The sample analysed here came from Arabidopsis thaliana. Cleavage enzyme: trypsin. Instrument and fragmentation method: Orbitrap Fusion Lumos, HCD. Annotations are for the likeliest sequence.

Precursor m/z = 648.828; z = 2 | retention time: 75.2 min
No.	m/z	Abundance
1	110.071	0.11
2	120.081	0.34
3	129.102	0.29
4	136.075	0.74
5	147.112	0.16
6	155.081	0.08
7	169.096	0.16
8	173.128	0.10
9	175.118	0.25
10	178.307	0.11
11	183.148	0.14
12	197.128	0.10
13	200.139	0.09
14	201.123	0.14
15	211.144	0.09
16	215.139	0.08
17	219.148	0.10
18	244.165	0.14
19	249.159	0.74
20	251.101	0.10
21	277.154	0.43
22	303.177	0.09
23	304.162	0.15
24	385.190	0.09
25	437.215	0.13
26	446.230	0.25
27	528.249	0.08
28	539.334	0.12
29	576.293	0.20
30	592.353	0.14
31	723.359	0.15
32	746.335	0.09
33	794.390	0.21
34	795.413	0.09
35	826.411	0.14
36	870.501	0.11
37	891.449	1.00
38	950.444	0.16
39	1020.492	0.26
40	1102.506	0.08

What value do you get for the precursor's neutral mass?
In daltons, 1295.641, from (m/z − 1.00728) × 2.

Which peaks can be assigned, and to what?
imm. F 120.081, imm. Y 136.075, int PA 169.096, y(1)+ 175.118, a(2)+ 249.159, b(2)+ 277.154, y(2)+ 303.177, y(7)++ 446.230, y(4)+ 576.293, y(5)+ 723.359, y(6)+ 794.390, y(7)+ 891.449, y(8)+ 1020.492

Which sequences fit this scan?
YLEPAFC[+57.0215]IQR, probable

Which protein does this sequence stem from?
E3 ubiquitin-protein ligase UPL6 (UPL6, Q8RWB8), residues 969 to 978; it is shared, with other genes numbering 2.

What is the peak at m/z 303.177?
The ion y(2)+ gives the peak at m/z 303.177; it corresponds to the last 2 residues (QR), charge 1+.